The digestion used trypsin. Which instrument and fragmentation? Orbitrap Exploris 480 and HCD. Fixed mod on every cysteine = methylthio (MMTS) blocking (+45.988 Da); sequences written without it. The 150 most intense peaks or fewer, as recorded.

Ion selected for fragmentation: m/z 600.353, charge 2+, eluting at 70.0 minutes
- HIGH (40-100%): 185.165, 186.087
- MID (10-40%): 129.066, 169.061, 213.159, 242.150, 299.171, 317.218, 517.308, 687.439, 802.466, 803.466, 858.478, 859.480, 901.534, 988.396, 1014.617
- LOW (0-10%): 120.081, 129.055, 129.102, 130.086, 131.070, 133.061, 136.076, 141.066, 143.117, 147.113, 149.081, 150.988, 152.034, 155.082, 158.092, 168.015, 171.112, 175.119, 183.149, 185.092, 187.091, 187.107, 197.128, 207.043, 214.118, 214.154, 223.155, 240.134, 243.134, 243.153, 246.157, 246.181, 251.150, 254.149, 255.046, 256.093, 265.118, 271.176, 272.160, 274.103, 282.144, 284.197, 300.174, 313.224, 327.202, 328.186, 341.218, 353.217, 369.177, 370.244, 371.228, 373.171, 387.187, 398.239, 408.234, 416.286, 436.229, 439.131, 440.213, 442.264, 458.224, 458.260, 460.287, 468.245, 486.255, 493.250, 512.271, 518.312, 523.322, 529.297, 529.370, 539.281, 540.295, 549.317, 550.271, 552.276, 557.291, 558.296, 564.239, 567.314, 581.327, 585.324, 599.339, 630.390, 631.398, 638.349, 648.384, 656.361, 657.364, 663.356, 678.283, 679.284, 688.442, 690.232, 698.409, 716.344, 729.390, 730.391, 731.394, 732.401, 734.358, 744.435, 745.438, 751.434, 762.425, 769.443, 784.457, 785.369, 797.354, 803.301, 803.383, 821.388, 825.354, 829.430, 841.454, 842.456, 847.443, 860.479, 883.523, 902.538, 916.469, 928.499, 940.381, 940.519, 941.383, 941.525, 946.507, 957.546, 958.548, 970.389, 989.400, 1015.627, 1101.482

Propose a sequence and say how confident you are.
GQLVDGTLVAVK (0.99)

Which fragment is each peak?
m/z 147.113: y1 +K
m/z 246.181: y2 +V
m/z 317.218: y3 +A
m/z 416.286: y4 +V
m/z 529.370: y5 +L
m/z 687.439: y7 +GT
m/z 802.466: y8 +D
m/z 901.534: y9 +V
m/z 1014.617: y10 +L
m/z 186.087: b2 +GQ
m/z 299.171: b3 +L
m/z 398.239: b4 +V
m/z 129.102: y1-H2O
m/z 130.086: y1-NH3
m/z 784.457: y8-H2O
m/z 883.523: y9-H2O
m/z 442.264: y9-H2O²⁺
m/z 169.061: b2-NH3
m/z 282.144: b3-NH3
m/z 552.276: b6-H2O
m/z 158.092: a2
m/z 271.176: a3
m/z 370.244: a4
m/z 143.117: int VA-CO
m/z 171.112: int VA
m/z 185.165: int LV-CO
m/z 213.159: int LV
m/z 214.154: int QL-CO
m/z 242.150: int QL
m/z 254.149: int GTL-H2O
m/z 256.093: int DGT-H2O
m/z 272.160: int GTL
m/z 274.103: int DGT
m/z 284.197: int LVA
m/z 328.186: int LVD
m/z 341.218: int QLV
m/z 371.228: int GTLV
m/z 373.171: int VDGT
m/z 387.187: int DGTL
m/z 187.091: b2+i
m/z 243.153: int QL+i
m/z 300.174: b3+i
m/z 688.442: y7+i
m/z 803.466: y8+i
m/z 902.538: y9+i
m/z 1015.627: y10+i

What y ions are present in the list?
y1, y2, y3, y4, y5, y7, y8, y9 and y10.

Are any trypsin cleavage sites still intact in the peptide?
No site was missed.

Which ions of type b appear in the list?
b2, b3 and b4.

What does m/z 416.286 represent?
m/z 416.286 represents y4, namely the last 4 residues (VAVK), charge 1+.